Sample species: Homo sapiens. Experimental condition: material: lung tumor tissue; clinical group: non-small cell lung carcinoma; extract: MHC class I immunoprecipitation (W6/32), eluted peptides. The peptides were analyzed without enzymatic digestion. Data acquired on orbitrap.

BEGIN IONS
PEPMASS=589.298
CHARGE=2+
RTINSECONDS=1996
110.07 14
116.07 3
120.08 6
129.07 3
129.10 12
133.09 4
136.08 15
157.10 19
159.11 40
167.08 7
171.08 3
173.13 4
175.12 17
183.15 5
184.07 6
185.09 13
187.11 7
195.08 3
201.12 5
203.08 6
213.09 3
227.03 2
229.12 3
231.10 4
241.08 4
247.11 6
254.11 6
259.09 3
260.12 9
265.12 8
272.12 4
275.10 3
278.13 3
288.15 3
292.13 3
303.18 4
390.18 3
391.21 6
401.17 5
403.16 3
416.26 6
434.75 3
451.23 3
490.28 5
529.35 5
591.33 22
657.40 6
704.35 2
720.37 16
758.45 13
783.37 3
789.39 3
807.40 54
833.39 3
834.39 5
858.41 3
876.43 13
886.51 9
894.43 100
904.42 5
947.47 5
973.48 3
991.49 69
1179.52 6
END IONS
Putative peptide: SVPSSETVICR
Confidence in the match: secure
Other possibilities: n/a
Formula: C48H84N14O18S; Calculated monoisotopic mass: 1176.5809 Da; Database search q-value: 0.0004; Taxon: Homo sapiens; Neutral mass: 1176.581 Da; Stretches of unproven order: S1-V2
Annotation:
157.10 int. PS-CO
159.11 a2
167.08 int. PS-H2O
173.13 int. TV-CO
175.12 y1
185.09 int. PS
187.11 b2
201.12 int. TV
213.09 int. ET-H2O
231.10 int. ET
254.11 int. PSS-H2O
272.12 int. PSS
278.13 y2
391.21 y3
401.17 int. PSSE
490.28 y4
591.33 y5
720.37 y6
789.39 y7-H2O
807.40 y7
876.43 y8-H2O
894.43 y8
973.48 y9-H2O
991.49 y9
Apparently also in the isolation window: EYQTQLIQR/2 at m/z 589.81, with y2 303.18, y3 416.26, y4 529.35, y5 657.40, y6 758.45, y7 886.51